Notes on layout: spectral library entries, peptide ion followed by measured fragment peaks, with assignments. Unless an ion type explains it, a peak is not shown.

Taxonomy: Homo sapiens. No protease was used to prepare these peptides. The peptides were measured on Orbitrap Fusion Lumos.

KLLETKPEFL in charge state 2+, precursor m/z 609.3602
<peak mz="120.08" i="20"/> (imm(F)), <peak mz="225.16" i="11"/> (b2-NH3), <peak mz="242.19" i="26"/> (b2), <peak mz="279.17" i="27"/> (y2),
<peak mz="355.27" i="20"/> (b3), <peak mz="484.31" i="19"/> (b4), <peak mz="505.27" i="58"/> (y4), <peak mz="585.36" i="27"/> (b5),
<peak mz="600.36" i="13"/> (precursor-H2O²⁺), <peak mz="633.36" i="21"/> (y5), <peak mz="713.46" i="28"/> (b6), <peak mz="734.41" i="55"/> (y6),
<peak mz="845.44" i="34"/> (y7-H2O), <peak mz="863.45" i="66"/> (y7), <peak mz="939.55" i="61"/> (b8), <peak mz="958.53" i="21"/> (y8-H2O),
<peak mz="976.54" i="224"/> (y8), <peak mz="1058.63" i="41"/> (a9), <peak mz="1068.61" i="15"/> (b9-H2O), <peak mz="1086.63" i="70"/> (b9),
<peak mz="1089.62" i="111"/> (y9), <peak mz="1217.72" i="1000"/> (precursor)
Certainty: near certain, 99%

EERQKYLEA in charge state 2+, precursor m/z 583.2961
<peak mz="136.08" i="24"/> (imm(Y)), <peak mz="201.09" i="65"/> (y2-H2O), <peak mz="219.10" i="18"/> (y2), <peak mz="332.18" i="15"/> (y3),
<peak mz="543.25" i="11"/> (b4), <peak mz="653.34" i="13"/> (b5-H2O), <peak mz="671.35" i="61"/> (b5), <peak mz="806.42" i="36"/> (a6),
<peak mz="816.40" i="70"/> (b6-H2O), <peak mz="834.41" i="119"/> (b6), <peak mz="907.50" i="21"/> (y7), <peak mz="919.50" i="114"/> (a7),
<peak mz="929.49" i="33"/> (b7-H2O), <peak mz="947.50" i="178"/> (b7), <peak mz="1036.55" i="42"/> (y8), <peak mz="1048.55" i="72"/> (a8),
<peak mz="1058.53" i="48"/> (b8-H2O), <peak mz="1076.54" i="117"/> (b8), <peak mz="1165.59" i="1000"/> (precursor)
Certainty: near certain, 99%

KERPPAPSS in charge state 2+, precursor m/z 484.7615
<peak mz="290.14" i="182"/> (y3), <peak mz="414.25" i="29"/> (b3), <peak mz="555.28" i="32"/> (y6), <peak mz="651.40" i="55"/> (a6),
<peak mz="662.36" i="155"/> (b6-NH3), <peak mz="679.39" i="362"/> (b6), <peak mz="711.38" i="80"/> (y7), <peak mz="748.45" i="29"/> (a7),
<peak mz="776.44" i="108"/> (b7), <peak mz="840.42" i="222"/> (y8), <peak mz="863.48" i="173"/> (b8), <peak mz="968.52" i="1000"/> (precursor)
Certainty: near certain, 99%

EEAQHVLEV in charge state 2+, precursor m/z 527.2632
<peak mz="102.06" i="159"/> (a1), <peak mz="110.07" i="58"/> (imm(H)), <peak mz="118.09" i="312"/> (y1), <peak mz="215.14" i="31"/> (int. LE-CO),
<peak mz="229.12" i="619"/> (y2-H2O), <peak mz="231.10" i="217"/> (a2), <peak mz="237.14" i="56"/> (int. HV), <peak mz="241.08" i="135"/> (b2-H2O),
<peak mz="243.13" i="102"/> (int. LE), <peak mz="247.13" i="82"/> (y2), <peak mz="259.09" i="102"/> (b2), <peak mz="312.12" i="45"/> (b3-H2O),
<peak mz="337.16" i="74"/> (int. AQH), <peak mz="350.22" i="37"/> (int. HVL), <peak mz="365.19" i="29"/> (int. QHV), <peak mz="436.23" i="140"/> (int. AQHV),
<peak mz="479.26" i="74"/> (int. HVLE), <peak mz="567.25" i="55"/> (a5), <peak mz="577.24" i="456"/> (b5-H2O), <peak mz="595.25" i="171"/> (b5),
<peak mz="596.34" i="72"/> (y5), <peak mz="666.32" i="73"/> (a6), <peak mz="676.31" i="1000"/> (b6-H2O), <peak mz="694.32" i="364"/> (b6),
<peak mz="706.39" i="29"/> (y6-H2O), <peak mz="779.41" i="67"/> (a7), <peak mz="789.39" i="775"/> (b7-H2O), <peak mz="795.44" i="167"/> (y7),
<peak mz="807.40" i="335"/> (b7), <peak mz="918.43" i="515"/> (b8-H2O), <peak mz="936.44" i="241"/> (b8)
Certainty: near certain, 99%

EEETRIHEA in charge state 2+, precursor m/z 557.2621
<peak mz="102.06" i="28"/> (a1), <peak mz="110.07" i="78"/> (imm(H)), <peak mz="201.09" i="183"/> (y2-H2O), <peak mz="231.10" i="49"/> (a2),
<peak mz="241.08" i="29"/> (b2-H2O), <peak mz="259.09" i="29"/> (b2), <peak mz="356.16" i="39"/> (y3), <peak mz="627.28" i="15"/> (b5-H2O),
<peak mz="645.29" i="26"/> (b5), <peak mz="726.39" i="80"/> (y6), <peak mz="730.37" i="20"/> (a6), <peak mz="740.36" i="30"/> (b6-H2O),
<peak mz="758.37" i="77"/> (b6), <peak mz="855.43" i="132"/> (y7), <peak mz="867.43" i="127"/> (a7), <peak mz="877.42" i="236"/> (b7-H2O),
<peak mz="895.43" i="349"/> (b7), <peak mz="984.48" i="78"/> (y8), <peak mz="996.48" i="36"/> (a8), <peak mz="1006.46" i="159"/> (b8-H2O),
<peak mz="1024.47" i="261"/> (b8), <peak mz="1113.52" i="1000"/> (precursor)
Certainty: near certain, 99%

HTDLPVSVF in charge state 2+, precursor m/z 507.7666
<peak mz="110.07" i="30"/> (imm(H)), <peak mz="120.08" i="117"/> (imm(F)), <peak mz="159.11" i="58"/> (int. VS-CO), <peak mz="166.09" i="203"/> (y1),
<peak mz="187.11" i="47"/> (int. VS), <peak mz="239.11" i="31"/> (b2), <peak mz="265.16" i="71"/> (y2), <peak mz="354.14" i="39"/> (b3),
<peak mz="439.23" i="31"/> (a4), <peak mz="449.22" i="16"/> (b4-H2O), <peak mz="467.23" i="446"/> (b4), <peak mz="564.28" i="194"/> (b5),
<peak mz="635.35" i="32"/> (a6), <peak mz="645.34" i="29"/> (b6-H2O), <peak mz="663.34" i="309"/> (b6), <peak mz="722.39" i="24"/> (a7),
<peak mz="732.37" i="1000"/> (b7-H2O), <peak mz="750.38" i="373"/> (b7), <peak mz="776.42" i="179"/> (y7), <peak mz="821.46" i="41"/> (a8),
<peak mz="831.44" i="114"/> (b8-H2O), <peak mz="849.45" i="115"/> (b8)
Certainty: near certain, 99%